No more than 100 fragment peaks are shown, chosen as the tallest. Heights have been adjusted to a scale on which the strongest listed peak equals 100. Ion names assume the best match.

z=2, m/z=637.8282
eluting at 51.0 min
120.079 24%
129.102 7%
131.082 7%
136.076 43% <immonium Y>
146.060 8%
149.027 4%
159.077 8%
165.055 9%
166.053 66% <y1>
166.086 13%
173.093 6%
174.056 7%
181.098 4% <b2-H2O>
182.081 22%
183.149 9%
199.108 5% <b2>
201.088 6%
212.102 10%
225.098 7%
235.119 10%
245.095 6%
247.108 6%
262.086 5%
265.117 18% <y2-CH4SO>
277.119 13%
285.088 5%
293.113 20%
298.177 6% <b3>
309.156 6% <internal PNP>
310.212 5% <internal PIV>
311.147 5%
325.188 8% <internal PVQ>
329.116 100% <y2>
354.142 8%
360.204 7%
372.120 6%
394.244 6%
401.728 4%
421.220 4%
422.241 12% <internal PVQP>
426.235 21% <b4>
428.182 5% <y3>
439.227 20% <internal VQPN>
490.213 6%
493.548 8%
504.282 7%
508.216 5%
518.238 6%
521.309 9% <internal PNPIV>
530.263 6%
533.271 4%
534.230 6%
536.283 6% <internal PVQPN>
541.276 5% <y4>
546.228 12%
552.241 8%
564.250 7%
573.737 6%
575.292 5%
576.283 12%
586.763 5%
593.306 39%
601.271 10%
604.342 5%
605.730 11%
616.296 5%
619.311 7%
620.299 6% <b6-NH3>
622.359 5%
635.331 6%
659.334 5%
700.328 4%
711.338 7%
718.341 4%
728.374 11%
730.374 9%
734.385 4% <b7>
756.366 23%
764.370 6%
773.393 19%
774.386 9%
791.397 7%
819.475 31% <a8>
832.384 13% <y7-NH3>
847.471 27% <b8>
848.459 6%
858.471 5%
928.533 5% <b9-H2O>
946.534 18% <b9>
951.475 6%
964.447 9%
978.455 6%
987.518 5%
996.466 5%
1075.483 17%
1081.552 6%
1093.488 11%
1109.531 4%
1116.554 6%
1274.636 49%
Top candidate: TPVQPNPIVYM(ox)
Confidence in the match: confident
Calculated mass: 1273.6377 Da | Mass error: +3.3 ppm | Backbone bonds with an ion: 7 of 10 | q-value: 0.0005 | Organism: Homo sapiens | Stretches of unproven order: T1-P2, P5-P7

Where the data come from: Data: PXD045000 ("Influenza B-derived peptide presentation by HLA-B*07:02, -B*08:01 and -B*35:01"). Species of origin: Homo sapiens. Experimental condition: strain: C1R.B*35:01; material: B-lymphoblastoid cells; genotype: transfected with HLA-B*35:01; treatment: uninfected; extract: HLA class I peptides immunopurified with W6/32 antibody; fraction: pool 4. The analysis was done without digesting the sample with a protease. Measurements were performed with Q Exactive as the instrument.